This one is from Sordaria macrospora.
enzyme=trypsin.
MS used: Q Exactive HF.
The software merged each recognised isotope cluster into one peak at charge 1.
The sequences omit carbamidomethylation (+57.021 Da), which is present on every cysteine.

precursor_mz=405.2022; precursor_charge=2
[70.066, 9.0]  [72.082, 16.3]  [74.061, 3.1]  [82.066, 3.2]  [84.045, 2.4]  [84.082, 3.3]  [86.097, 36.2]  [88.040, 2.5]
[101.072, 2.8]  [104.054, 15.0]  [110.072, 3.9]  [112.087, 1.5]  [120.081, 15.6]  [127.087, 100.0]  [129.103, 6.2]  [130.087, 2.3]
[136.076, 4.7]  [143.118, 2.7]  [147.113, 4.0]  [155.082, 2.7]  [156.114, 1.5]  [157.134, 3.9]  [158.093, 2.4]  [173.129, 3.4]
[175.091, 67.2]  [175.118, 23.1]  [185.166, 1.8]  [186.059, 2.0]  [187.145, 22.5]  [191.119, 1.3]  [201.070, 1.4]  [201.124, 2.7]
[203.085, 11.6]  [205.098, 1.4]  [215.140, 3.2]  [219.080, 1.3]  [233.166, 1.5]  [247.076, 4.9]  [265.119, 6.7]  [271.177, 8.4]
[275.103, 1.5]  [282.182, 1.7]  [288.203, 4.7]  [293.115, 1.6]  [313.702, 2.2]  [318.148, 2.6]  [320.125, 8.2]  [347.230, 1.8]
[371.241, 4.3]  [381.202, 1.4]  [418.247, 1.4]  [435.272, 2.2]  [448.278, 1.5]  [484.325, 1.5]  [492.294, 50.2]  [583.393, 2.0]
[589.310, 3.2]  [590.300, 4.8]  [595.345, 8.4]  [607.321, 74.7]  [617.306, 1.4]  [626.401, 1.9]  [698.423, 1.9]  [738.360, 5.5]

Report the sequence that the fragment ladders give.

Neutral mass 808.390 Da (precursor m/z 405.2022, 2+).

y fragments, read from the C-terminus, starting with one water and one proton (19.018):
y1 175.118: +156.100 = R
y2 288.203: +113.085 = L/I
y3 435.272: +147.069 = F
y4 492.294: +57.022 = G
y5 607.321: +115.027 = D
y6 738.360: +131.039 = M
Subtract the last y ion from the whole peptide (MH+): 71.04 = A

The spectrum matches AMDGFLR, whose calculated mass is 808.390 Da. The ladders do not distinguish L from I.

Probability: 99%
Annotation:
607.32	y5
175.09	a2
492.29	y4
86.10	immonium L/I
175.12	y1
120.08	immonium F
104.05	immonium M
203.09	b2
271.18	y2-NH3
320.13	internal-DGF
738.36	y6
247.08	internal-MD
590.30	y5-NH3
288.20	y2
589.31	y5-H2O
88.04	immonium D
158.09	y1-NH3
435.27	y3
112.09	immonium R-NH3
205.10	internal-GF
418.25	y3-NH3
219.08	internal-MD-CO